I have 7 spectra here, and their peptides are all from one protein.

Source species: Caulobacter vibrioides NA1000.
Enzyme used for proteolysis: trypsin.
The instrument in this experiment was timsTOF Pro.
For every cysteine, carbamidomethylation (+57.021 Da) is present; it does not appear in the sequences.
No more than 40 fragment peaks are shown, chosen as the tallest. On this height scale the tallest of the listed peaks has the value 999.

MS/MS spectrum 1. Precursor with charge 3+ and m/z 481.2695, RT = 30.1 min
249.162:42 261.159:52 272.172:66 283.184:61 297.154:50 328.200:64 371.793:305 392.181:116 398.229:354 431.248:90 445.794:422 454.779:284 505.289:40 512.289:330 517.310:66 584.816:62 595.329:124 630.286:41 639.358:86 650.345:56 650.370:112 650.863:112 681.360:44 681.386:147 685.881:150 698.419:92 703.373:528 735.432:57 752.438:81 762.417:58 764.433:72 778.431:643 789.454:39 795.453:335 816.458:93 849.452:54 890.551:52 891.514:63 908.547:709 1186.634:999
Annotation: y_10 1186.63, y_8 908.55, y_7-NH3 778.43, y_7^2 398.23, y_7 795.45, y_9^2 512.29, y_8^2 454.78, y_12^2 685.88, y_6-NH3 681.39, int. LYD 392.18, y_11^2 650.37, y_6 698.42, y_2 272.17, y_8-NH3 891.51, y_10-H2O^2 584.82, int. PAQ 297.15
Interpretation: AALYDLPAQARPR, probability 0.99

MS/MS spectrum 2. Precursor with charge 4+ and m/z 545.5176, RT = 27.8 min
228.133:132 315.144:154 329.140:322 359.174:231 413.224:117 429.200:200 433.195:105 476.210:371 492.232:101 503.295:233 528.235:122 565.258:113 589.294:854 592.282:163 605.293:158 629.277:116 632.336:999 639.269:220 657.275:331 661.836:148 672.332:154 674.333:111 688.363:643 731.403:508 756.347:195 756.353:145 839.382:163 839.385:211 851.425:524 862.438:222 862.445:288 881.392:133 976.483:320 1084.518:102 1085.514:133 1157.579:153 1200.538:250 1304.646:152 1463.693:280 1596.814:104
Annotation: y_5 589.29, y_6 688.36, y_7 851.43, y_4 476.21, b_5 657.28, b_5^2 329.14, b_10 1200.54, b_5-H2O 639.27, b_7^2 429.20, b_6 756.35, b_7-H2O 839.38, y_10^2 605.29, y_11-H2O 1304.65, y_11^2 661.84, b_9 1085.51, b_4 528.24
Interpretation: M(+15.99)RHSEVTLDDKYVLEDGR, probability 0.99
Looks chimeric with: LNMVESQIR [z=2] - b_2 228.13, b_3 359.17, y_4 503.30, y_5 632.34, y_6 731.40, y_7 862.45, y_8 976.48

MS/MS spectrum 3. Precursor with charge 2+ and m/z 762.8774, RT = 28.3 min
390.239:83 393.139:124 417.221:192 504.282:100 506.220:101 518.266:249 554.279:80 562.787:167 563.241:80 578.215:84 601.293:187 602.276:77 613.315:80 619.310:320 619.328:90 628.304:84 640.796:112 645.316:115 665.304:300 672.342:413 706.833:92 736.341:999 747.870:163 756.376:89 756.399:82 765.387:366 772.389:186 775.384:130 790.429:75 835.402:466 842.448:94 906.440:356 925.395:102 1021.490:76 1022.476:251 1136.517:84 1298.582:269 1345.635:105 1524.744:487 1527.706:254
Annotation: y_7 736.34, parent 1524.74, y_8 835.40, b_6-H2O 672.34, y_9 906.44, b_5 619.31, y_6 665.30, y_12 1298.58, y_5 518.27, y_4 417.22, b_5-H2O 601.29, b_7-NH3 772.39, int. YND 393.14, y_12-H2O^2 640.80, b_4 504.28, b_8-H2O 842.45, b_3 390.24
Interpretation: LLYNDAVAM(+15.99)TGGQR, probability 0.99

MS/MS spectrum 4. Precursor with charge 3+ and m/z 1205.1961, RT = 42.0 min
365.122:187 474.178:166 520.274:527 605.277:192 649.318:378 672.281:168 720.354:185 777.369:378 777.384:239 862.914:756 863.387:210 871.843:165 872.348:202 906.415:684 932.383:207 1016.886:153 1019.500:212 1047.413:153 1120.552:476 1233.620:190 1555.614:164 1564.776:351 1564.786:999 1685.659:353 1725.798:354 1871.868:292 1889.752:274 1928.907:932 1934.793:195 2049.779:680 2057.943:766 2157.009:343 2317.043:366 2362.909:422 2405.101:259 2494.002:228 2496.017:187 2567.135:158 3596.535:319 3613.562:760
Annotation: y_15 1564.79, y_18 1928.91, y_19 2057.94, parent 3613.56, y_16^2 862.91, y_9 906.42, b_17 2049.78, y_5 520.27, y_11 1120.55, b_20-H2O 2362.91, y_6 649.32, y_8 777.37, y_21 2317.04, b_14 1685.66, y_20 2157.01, y_17 1871.87, b_16 1889.75, b_21 2494.00, y_10 1019.50, b_8 932.38, y_12 1233.62, y_7 720.35, b_6-H2O 672.28, y_23 2567.14, b_9 1047.41
Interpretation: INQSSCNQDYSCVEGFCPSFITLEGAESAQSK, probability 0.99

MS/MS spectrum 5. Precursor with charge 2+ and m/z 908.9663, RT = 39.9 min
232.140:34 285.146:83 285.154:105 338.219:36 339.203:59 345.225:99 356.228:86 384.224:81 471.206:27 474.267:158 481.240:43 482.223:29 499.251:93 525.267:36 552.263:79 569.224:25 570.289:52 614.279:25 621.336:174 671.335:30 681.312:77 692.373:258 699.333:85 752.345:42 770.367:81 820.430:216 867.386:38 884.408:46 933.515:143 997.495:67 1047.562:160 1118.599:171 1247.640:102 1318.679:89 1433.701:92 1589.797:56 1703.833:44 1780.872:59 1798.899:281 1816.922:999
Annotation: parent 1816.92, y_6 692.37, y_7 820.43, y_5 621.34, y_10 1118.60, y_9 1047.56, y_4 474.27, y_8 933.52, b_3 285.15, y_11 1247.64, y_3 345.23, b_5 499.25, y_13 1433.70, y_12 1318.68, a_4 356.23, b_7 699.33, b_8 770.37, b_4 384.22, b_10 997.50, y_15 1589.80, b_6 570.29, b_9 884.41, y_16 1703.83, b_5-H2O 481.24, b_9-NH3 867.39, y_2 232.14, a_7 671.34, b_5-NH3 482.22
Interpretation: LNGVDAEANLQAFELGR, probability 0.99

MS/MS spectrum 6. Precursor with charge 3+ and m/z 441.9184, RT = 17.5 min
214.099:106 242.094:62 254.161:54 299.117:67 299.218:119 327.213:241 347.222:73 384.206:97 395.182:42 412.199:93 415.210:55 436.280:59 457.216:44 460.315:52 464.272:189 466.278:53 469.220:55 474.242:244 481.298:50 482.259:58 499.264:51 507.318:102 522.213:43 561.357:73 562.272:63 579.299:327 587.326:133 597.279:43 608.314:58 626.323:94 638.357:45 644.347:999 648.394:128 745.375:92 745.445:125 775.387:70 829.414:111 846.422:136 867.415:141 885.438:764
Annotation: b_5 579.30, b_3 327.21, b_4 464.27, b_8-H2O 846.42, y_6 648.39, y_7 745.45, a_3 299.22, b_7-H2O 745.38, y_5 561.36, y_3 347.22, b_5-NH3 562.27, a_4 436.28, y_4 460.32, y_9^2 499.26
Interpretation: RVAHDPSTLTVK, probability 0.99

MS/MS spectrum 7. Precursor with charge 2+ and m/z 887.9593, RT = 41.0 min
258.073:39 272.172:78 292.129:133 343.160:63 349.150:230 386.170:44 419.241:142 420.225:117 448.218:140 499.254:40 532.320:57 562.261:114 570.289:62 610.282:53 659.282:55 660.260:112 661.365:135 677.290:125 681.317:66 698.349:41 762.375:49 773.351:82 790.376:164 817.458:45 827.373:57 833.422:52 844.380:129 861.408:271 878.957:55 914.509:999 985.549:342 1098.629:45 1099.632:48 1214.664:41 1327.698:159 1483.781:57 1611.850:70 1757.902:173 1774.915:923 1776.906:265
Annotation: y_8 914.51, parent 1774.92, y_9 985.55, b_8 861.41, b_3 349.15, b_7 790.38, y_12 1327.70, y_3 419.24, b_4 448.22, y_5 661.37, b_2 292.13, b_8-NH3 844.38, b_6 677.29, a_4 420.23, b_5 562.26, b_6-NH3 660.26, b_7-NH3 773.35, y_2 272.17, y_15 1611.85, int. NDL 343.16, y_14 1483.78, y_4 532.32, b_6-H2O 659.28, parent-H2O^2 878.96, a_7 762.38, y_10 isotope 1099.63, y_7 817.46, y_10 1098.63, int. GVND 386.17
Interpretation: YQGVNDLAPGVEIFPR, probability 0.99

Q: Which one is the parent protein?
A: 2-oxoacid ferredoxin oxidoreductase Vor (vor, A0A0H3CCR2).

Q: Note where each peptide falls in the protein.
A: MRHSEVTLDDKYVLEDGR (1-18), AALYDLPAQARPR (355-367), LLYNDAVAMTGGQR (526-539), YQGVNDLAPGVEIFPR (571-586), INQSSCNQDYSCVEGFCPSFITLEGAESAQSK (666-697), LNGVDAEANLQAFELGR (897-913), RVAHDPSTLTVK (914-925).

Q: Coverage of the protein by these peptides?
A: 122 of 1146 residues (11%).